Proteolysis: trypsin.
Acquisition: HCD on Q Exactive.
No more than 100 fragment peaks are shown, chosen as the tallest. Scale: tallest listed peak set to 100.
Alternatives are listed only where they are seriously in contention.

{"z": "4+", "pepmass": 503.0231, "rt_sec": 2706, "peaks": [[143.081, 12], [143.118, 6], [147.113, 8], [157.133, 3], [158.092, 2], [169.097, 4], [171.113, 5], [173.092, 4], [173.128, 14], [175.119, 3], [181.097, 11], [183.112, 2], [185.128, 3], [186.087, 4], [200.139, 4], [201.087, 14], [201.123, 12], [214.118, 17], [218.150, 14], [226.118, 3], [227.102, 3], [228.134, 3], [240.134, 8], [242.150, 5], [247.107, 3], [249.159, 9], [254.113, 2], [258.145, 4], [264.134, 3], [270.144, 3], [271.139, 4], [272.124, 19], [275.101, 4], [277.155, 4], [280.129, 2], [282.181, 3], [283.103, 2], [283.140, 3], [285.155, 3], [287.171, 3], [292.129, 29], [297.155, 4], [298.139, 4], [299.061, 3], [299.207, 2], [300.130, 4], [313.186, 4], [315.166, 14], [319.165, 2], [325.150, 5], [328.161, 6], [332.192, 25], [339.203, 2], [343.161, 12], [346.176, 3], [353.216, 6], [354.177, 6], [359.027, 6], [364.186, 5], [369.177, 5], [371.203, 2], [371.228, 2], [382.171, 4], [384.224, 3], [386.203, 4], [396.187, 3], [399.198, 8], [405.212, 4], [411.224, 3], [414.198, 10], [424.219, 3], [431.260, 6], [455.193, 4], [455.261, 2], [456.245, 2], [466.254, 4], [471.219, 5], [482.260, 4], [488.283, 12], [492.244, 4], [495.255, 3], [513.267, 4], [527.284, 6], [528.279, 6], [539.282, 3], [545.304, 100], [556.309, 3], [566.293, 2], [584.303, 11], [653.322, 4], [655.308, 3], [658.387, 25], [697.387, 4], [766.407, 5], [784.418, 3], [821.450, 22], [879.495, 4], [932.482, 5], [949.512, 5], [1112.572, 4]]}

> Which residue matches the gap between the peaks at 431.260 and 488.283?
A residue mass of 57.021, that of glycine (G), matches the observed gap of 57.023.

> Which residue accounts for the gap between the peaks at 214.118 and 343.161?
The spacing of 129.043 matches glutamate (E), whose residue mass is 129.043.

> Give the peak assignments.
y1 +K (147.113); y2 +A (218.150); y3 +N (332.192); y4 +V (431.260); y5 +G (488.283); y6 +G (545.304); y7 +I (658.387); y8 +Y (821.450); y8^2 (411.224); y9 +Q (949.512); y10 +Y (1112.572); b2 +AA (143.081); b3 +A (214.118); b4 +E (343.161); b5 +A (414.198); b6 +L (527.284); b7 +G (584.303); b8 +L (697.387); b9 +S (784.418); y2-H2O (200.139); y2-NH3 (201.123); y3-NH3 (315.166); y6-NH3 (528.279); y9-NH3 (932.482); b4-H2O (325.150); b5-H2O (396.187); b7-H2O (566.293); b9-H2O (766.407); b10-H2O (879.495); a5 (386.203); a7 (556.309); internal-LG-CO (143.118); internal-AL-CO (157.133); internal-NA-CO (158.092); internal-LG (171.113); internal-AE-CO (173.092); internal-AL (185.128); internal-NA (186.087); internal-AE (201.087); internal-IGG (228.134); internal-GLS-H2O (240.134); internal-ALG (242.150); internal-LY-CO (249.159); internal-AAE-H2O (254.113); internal-GLS (258.145); internal-YQ-CO (264.134); internal-GVN (271.139); internal-AAE (272.124); internal-LY (277.155); internal-VNA (285.155); internal-YQ (292.129); internal-GGVN (328.161); internal-SLY-H2O (346.176); internal-SLY (364.186); internal-LGLS (371.228); internal-LYQ (405.212); internal-YQY (455.193); internal-SLYQ (492.244)

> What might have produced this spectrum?
AAAEALGLSLYQYIGGVNAK
P(correct): 0.99
Other candidates: none